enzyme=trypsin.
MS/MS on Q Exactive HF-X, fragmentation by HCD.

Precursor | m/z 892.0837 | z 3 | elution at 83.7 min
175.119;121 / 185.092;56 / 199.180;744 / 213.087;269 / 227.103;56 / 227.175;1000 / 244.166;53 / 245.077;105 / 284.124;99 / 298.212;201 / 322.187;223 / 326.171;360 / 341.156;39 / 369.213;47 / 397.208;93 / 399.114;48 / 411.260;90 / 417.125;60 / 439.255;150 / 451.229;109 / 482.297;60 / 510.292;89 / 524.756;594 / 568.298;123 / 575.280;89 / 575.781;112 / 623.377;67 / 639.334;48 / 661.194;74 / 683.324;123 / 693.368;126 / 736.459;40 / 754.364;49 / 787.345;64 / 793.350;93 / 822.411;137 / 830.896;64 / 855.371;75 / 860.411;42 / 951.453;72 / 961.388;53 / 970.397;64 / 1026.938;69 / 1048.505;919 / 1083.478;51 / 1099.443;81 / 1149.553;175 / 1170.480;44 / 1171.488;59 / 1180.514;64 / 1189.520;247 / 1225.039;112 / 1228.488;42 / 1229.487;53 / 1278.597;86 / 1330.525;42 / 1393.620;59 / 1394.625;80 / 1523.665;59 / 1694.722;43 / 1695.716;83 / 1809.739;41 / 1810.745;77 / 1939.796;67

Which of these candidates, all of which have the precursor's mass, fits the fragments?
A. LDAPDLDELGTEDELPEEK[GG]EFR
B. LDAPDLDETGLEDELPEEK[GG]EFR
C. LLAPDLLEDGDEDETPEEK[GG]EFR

C; LLAPDLLEDGDEDETPEEK[GG]EFR.

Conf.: 99%
Labelled peaks:
m/z 175.12: y1
m/z 185.09: int PD-CO
m/z 199.18: a2
m/z 213.09: int PD
m/z 227.10: int PE
m/z 227.18: b2
m/z 245.08: int ED
m/z 284.12: int APD
m/z 298.21: b3
m/z 322.19: y2
m/z 326.17: int PDL
m/z 397.21: int LAPD
m/z 417.13: int EDGD
m/z 439.26: int PDLL
m/z 451.23: y3
m/z 482.30: a5
m/z 510.29: b5
m/z 524.76: y7^2+
m/z 568.30: int PDLLE
m/z 575.28: y8^2+
m/z 575.78: y8^2+ iso1
m/z 623.38: b6
m/z 683.32: int PDLLED
m/z 693.37: y4
m/z 736.46: b7
m/z 822.41: y5
m/z 951.45: y6
m/z 961.39: y15-NH3^2+
m/z 1048.51: y7
m/z 1149.55: y8
m/z 1180.51: y19-NH3^2+
m/z 1278.60: y9
m/z 1393.62: y10
m/z 1394.63: y10 iso1
m/z 1694.72: y13
m/z 1695.72: y13 iso1
m/z 1809.74: y14
m/z 1810.75: y14 iso1